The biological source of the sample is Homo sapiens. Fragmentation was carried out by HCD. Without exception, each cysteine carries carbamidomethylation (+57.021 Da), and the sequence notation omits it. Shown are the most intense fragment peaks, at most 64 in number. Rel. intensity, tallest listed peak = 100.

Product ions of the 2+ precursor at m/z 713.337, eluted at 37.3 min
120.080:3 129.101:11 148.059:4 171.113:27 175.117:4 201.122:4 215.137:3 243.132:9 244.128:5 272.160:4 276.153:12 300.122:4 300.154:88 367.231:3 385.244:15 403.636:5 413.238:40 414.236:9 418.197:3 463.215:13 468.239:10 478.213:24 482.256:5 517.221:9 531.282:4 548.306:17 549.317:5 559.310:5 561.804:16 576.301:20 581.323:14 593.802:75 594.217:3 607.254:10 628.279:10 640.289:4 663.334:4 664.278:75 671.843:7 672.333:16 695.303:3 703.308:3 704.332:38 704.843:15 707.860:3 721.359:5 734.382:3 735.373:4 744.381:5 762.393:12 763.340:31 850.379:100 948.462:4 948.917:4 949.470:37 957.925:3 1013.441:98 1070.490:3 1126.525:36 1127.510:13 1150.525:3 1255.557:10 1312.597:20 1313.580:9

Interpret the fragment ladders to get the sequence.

A precursor at m/z 713.337 with charge 2+ means a neutral mass of 1424.659 Da.

y series, C-terminal end first, starting from the mass of water plus a proton (19.018):
y1 148.059: +129.041 = E
y2 276.153: +128.094 = K
y4 478.213: +202.060 = a gap, perhaps A + M, or D + S
y5 607.254: +129.041 = E
y6 664.278: +57.024 = G
y7 763.340: +99.062 = V
y8 850.379: +87.039 = S
y9 1013.441: +163.062 = Y
y10 1126.525: +113.084 = L/I
y11 1255.557: +129.032 = E
y12 1312.597: +57.040 = G
MH+ exceeds the last y ion by 113.07, corresponding to L/I

b series, read from the N-terminus, starting from a proton (1.007):
b2 171.113: +170.106 = a gap, perhaps A + V, or G + L/I
b3 300.154: +129.041 = E
b4 413.238: +113.084 = L/I
b5 576.301: +163.063 = Y
b6 663.334: +87.033 = S
b7 762.393: +99.059 = V
b ion 948.462: +186.069 = a gap, perhaps W, or A + D, or E + G
b ion 1150.525: +202.063 = a gap, perhaps A + M, or D + S
Difference between MH+ less water and the last b ion: 257.13 = a gap, perhaps A + W, or E + K, or R + T

That gives LGELYSVGE<202.063>KE; these steps do not settle the rest. L is written for L/I.

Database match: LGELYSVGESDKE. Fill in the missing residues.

Gap 202.063 -> SD (202.059)
Peptide mass: 1424.667 Da (calculated).

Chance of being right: 99%
Peak annotations:
y8: 850.379
y9: 1013.441
b3: 300.154
y6: 664.278
b4: 413.238
parent-H2O(2+): 704.332
y10: 1126.525
y7: 763.340
b2: 171.113
y4: 478.213
y12: 1312.597
b5: 576.301
a5: 548.306
a4: 385.244
int GELY: 463.215
b7: 762.393
y2: 276.153
y11: 1255.557
y5: 607.254
y11(2+): 628.279
int EL: 243.132
b7-H2O: 744.381
int DK: 244.128
b9: 948.462
b6: 663.334
y1: 148.059
a3: 272.160
b11: 1150.525
int EL-CO: 215.137